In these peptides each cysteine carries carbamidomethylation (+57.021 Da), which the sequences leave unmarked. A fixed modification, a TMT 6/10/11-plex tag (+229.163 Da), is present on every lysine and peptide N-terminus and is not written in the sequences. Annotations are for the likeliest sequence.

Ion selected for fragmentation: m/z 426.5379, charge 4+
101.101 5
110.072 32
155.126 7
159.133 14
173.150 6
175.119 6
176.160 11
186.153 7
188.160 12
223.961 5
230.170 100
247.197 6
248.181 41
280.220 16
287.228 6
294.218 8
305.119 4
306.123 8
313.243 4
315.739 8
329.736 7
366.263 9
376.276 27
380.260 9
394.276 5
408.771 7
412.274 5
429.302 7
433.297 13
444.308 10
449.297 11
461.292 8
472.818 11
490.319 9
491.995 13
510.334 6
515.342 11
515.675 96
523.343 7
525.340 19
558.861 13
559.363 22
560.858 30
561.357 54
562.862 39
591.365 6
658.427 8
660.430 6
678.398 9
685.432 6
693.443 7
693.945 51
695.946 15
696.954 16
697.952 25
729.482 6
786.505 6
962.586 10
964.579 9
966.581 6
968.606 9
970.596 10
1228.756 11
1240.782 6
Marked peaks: 230.170 intact tag, 294.218 b_1++, 329.736 b_2++, 376.276 y_1+, 380.260 b_3++, 408.771 b_4++, 444.308 y_4++, 472.818 y_5++, 523.343 y_6++, 558.861 y_7++
Sequence: KATGPGKK (prob. 0.90)
Mods: only the fixed ones; Chemical formula: C66[13C]16H143N15[15N]4O18; Precursor mass error: -3.0 ppm; Cleavages seen: 5 of 7; Residues the ladder does not order: P5-K7

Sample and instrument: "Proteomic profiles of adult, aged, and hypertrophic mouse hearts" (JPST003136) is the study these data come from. Derived from Mus musculus. Sample conditions: strain: C57BL/6J; material: heart left ventricle. The protease here was trypsin. How were the spectra acquired? On Q Exactive, using HCD.